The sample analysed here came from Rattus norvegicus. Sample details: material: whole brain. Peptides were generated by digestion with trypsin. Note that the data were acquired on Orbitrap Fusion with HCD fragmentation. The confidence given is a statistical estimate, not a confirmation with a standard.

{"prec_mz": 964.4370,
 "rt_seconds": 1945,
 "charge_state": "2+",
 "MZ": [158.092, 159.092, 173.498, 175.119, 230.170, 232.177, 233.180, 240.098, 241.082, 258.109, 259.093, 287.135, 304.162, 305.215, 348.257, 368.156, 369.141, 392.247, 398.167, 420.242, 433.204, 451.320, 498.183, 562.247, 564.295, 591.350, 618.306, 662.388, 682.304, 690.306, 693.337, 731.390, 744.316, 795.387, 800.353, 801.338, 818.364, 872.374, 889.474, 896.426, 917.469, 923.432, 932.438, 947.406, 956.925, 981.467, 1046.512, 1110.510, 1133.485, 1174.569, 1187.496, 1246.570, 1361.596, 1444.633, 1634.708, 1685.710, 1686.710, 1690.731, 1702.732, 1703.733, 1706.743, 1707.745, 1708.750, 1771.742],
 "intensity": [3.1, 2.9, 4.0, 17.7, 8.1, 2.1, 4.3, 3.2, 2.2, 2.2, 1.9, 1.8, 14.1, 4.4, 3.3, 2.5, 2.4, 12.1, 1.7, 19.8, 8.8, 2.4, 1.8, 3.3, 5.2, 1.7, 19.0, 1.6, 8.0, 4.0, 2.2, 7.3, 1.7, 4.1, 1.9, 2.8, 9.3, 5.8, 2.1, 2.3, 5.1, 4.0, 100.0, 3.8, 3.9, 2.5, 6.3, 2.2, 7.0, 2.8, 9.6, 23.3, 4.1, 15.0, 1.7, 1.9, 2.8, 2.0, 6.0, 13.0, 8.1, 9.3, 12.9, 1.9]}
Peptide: [+304.2071]-DM[+15.9949]DLWEQQEEER, probability 99%
Modified residues: a TMTpro tag on the N-terminus and oxidation on M2; Molecular formula: C74[13C]7H123N19[15N]2O31S; Monoisotopic mass: 1926.8590 Da; Backbone bonds with an ion: 11 of 11; Stretches of unproven order: none
Peak identities: y1-NH3 158.09, imm. W 159.09, y1 175.12, y2-NH3 287.14, y2 304.16, cleaved tag 305.22, a1 392.25, b1 420.24, y3 433.20, y4 562.25, b3-CH4SO 618.31, b3 682.30, y5 690.31, b4-CH4SO 731.39, b4 795.39, y6-H2O 800.35, y6-NH3 801.34, y6 818.36, b5-CH4SO 917.47, precursor-CH4SO++ 932.44, y7 947.41, b5 981.47, b6-CH4SO 1046.51, b6 1110.51, y8 1133.49, b7-CH4SO 1174.57, y9 1246.57, y10 1361.60, y11-CH4SO 1444.63